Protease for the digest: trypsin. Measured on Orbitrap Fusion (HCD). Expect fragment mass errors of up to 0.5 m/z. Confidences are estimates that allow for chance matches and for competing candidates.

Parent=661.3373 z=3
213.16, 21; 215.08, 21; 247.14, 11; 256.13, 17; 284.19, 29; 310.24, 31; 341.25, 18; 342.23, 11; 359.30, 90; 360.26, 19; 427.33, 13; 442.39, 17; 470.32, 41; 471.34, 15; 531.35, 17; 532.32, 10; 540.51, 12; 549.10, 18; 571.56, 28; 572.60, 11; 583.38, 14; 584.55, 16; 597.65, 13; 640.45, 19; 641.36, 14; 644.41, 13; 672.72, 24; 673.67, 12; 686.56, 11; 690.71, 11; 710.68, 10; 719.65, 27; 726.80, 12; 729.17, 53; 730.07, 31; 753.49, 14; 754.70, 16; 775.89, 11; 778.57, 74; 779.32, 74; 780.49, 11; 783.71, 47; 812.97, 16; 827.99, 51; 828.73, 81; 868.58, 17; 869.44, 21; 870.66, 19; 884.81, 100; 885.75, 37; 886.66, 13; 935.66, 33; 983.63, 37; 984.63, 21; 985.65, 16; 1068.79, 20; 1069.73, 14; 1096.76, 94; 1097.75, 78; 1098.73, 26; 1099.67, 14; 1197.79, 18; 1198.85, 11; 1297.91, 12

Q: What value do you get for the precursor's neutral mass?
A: It comes to 1980.990 Da, via (m/z − 1.00728) × 3.

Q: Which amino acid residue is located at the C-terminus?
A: Aspartate [D].

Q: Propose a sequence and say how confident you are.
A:
  IVSDRNPSNLPWGELGID, probability 99%

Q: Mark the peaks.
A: 213.16 is b2; 247.14 is y2; 549.10 is b10^2; 571.56 is b5; 572.60 is b5 iso1; 597.65 is b11^2; 690.71 is b12^2; 783.71 is b14^2; 868.58 is b16^2 or y8-H2O; 869.44 is b8; 983.63 is b9; 984.63 is b9 iso1; 1096.76 is b10; 1097.75 is b10 iso1; 1297.91 is y12

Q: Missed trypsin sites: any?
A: 1 in total, after R5.

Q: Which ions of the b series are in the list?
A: b2, b5, b8, b9, b10, b11, b12 and b14.

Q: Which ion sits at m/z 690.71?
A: Identity of m/z 690.71: b12^2 - the first 12 residues (IVSDRNPSNLPW), charge 2+.